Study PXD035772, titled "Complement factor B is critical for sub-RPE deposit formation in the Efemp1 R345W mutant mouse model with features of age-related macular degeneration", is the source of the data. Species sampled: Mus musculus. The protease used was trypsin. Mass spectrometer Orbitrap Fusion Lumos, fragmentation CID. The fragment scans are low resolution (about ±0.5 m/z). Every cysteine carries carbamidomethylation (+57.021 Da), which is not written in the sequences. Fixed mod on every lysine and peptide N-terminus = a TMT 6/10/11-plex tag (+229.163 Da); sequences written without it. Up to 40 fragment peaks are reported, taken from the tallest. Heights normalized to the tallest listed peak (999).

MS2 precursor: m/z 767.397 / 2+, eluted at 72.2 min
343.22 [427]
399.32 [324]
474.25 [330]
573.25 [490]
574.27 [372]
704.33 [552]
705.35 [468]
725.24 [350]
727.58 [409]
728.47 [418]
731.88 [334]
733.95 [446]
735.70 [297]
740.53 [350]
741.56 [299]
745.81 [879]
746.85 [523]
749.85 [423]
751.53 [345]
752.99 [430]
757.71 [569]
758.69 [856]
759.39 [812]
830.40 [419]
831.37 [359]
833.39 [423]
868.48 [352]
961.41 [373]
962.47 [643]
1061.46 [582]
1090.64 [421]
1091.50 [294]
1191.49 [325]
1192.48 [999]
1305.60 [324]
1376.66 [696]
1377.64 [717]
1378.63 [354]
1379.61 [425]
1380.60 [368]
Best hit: LMTEQENGNLR
Match confidence: 90%
Modifications: only the fixed ones; Formula: C60[13C]4H109N18[15N]O22S; Theoretical neutral mass: 1532.7820 Da; Explained intensity: 20%; Cleavages seen: 4 of 10; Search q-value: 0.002; Protein match: Collagen alpha-1(XVII) chain (Col17a1, Q07563); Stretches of unproven order: T3-E4, Q5-E6, N7-R11
Peak assignments:
343.22 [427] [b1]
399.32 [324] [?]
474.25 [330] [b2]
573.25 [490] [y5]
574.27 [372] [?]
704.33 [552] [b4]
705.35 [468] [?]
725.24 [350] [?]
727.58 [409] [?]
728.47 [418] [?]
731.88 [334] [?]
733.95 [446] [?]
735.70 [297] [?]
740.53 [350] [?]
741.56 [299] [?]
745.81 [879] [?]
746.85 [523] [?]
749.85 [423] [?]
751.53 [345] [?]
752.99 [430] [?]
757.71 [569] [?]
758.69 [856] [precursor-H2O^2]
759.39 [812] [?]
830.40 [419] [y7]
831.37 [359] [?]
833.39 [423] [?]
868.48 [352] [?]
961.41 [373] [b6]
962.47 [643] [?]
1061.46 [582] [?]
1090.64 [421] [?]
1091.50 [294] [?]
1191.49 [325] [y10]
1192.48 [999] [?]
1305.60 [324] [?]
1376.66 [696] [?]
1377.64 [717] [?]
1378.63 [354] [?]
1379.61 [425] [?]
1380.60 [368] [?]